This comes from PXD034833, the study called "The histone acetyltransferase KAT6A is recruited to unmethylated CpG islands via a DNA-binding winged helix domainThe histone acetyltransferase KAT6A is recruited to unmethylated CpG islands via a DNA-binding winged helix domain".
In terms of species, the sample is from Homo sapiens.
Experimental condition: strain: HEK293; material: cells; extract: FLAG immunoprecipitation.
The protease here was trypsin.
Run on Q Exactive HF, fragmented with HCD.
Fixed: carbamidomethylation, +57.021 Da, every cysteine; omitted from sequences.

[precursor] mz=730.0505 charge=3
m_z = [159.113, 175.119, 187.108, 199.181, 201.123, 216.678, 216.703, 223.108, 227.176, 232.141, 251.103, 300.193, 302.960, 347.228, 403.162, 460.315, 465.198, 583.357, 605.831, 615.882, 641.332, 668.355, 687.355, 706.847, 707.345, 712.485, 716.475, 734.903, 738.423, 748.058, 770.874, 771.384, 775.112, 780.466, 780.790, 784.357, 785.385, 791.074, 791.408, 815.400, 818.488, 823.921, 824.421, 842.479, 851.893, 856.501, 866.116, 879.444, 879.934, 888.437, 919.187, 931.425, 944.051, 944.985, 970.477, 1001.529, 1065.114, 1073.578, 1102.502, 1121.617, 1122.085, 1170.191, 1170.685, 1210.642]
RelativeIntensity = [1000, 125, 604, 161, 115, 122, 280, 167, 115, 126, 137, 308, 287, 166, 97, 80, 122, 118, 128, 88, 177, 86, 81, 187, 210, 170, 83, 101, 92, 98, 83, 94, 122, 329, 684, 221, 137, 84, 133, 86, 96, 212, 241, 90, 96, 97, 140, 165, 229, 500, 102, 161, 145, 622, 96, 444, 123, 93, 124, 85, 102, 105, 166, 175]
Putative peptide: SVILECLYHQNDKQISIK 99%
Elemental formula: C96H158N26O30S; Calculated mass: 2187.1358 Da; Mass error: -2.8 ppm; Share of listed intensity explained: 48%; Cleavages seen: 10 of 17; Observed mass: 2187.130 Da
Assignments: 159.11 a2 | 187.11 b2 | 199.18 int IL-CO | 201.12 int IS | 227.18 int IL | 300.19 b3 | 347.23 y3 | 403.16 int LEC | 460.32 y4 | 605.83 y10++ | 687.36 y11++ | 716.48 y6 | 734.90 y12-H2O++ | 815.40 y13-NH3++ | 823.92 y13++ | 824.42 y13++ isotope | 879.44 y14-H2O++ | 879.93 y14-NH3++ | 888.44 y14++ | 944.99 y15++ | 1001.53 y16++ | 1073.58 y9 | 1210.64 y10